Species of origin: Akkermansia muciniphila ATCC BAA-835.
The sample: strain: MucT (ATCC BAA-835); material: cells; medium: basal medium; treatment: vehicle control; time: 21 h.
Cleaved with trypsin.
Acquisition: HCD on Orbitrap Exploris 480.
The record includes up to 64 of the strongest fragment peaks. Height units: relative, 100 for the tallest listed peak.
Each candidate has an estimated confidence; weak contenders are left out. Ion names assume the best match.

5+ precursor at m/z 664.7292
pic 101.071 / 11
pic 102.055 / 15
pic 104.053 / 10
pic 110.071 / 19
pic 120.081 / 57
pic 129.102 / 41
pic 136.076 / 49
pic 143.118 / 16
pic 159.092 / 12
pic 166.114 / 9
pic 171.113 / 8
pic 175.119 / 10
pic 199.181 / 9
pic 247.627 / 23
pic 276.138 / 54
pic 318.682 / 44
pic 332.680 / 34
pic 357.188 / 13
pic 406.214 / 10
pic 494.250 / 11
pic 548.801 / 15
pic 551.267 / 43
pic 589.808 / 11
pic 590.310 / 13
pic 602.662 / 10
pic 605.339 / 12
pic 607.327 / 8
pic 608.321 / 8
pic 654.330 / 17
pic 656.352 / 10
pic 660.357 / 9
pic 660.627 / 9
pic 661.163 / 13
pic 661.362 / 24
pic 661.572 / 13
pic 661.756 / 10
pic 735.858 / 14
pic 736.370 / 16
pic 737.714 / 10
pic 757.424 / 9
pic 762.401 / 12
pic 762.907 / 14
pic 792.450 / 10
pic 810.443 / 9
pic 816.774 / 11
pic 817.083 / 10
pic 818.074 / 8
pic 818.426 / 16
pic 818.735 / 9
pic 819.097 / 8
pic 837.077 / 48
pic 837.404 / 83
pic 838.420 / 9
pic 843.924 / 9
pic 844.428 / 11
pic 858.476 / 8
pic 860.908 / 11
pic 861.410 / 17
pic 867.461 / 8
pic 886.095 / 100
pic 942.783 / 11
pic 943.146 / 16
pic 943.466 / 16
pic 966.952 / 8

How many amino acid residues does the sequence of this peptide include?
It contains 27 residues.

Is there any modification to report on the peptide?
Negative.

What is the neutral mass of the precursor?
Computed: 3318.610 Da. Method: (m/z − 1.00728) × 5.

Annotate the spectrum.
175.119  y1 +R
166.114  y2++ +R
607.327  y4 +FE
589.808  y9++
654.330  y10++ +E
735.858  y11++ +Y
860.908  y13++ +SY
966.952  y15++ +PD
837.077  y20+++
886.095  y21+++ +F
942.783  y23+++ +GI
357.188  b3 +RAE
494.250  b4 +H
247.627  b4++
551.267  b5 +G
276.138  b5++
332.680  b6++ +I
406.214  b7++ +F
843.924  b15++
590.310  y4-NH3
143.118  int. GI-CO
171.113  int. GI
102.055  imm E
110.071  imm H
120.081  imm F
136.076  imm Y
159.092  imm W
837.404  y20+++ isotope
844.428  b15++ isotope
861.410  y13++ isotope

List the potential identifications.
RAEHGIFGYTRVPDSYYEAVTNWFERR
Chance of being right: 0.99

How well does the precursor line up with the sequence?
The theoretical value, m/z 664.7265, yields a relative error of +4.1 ppm.

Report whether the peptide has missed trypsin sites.
The count is 3, after R1, R11 and R26.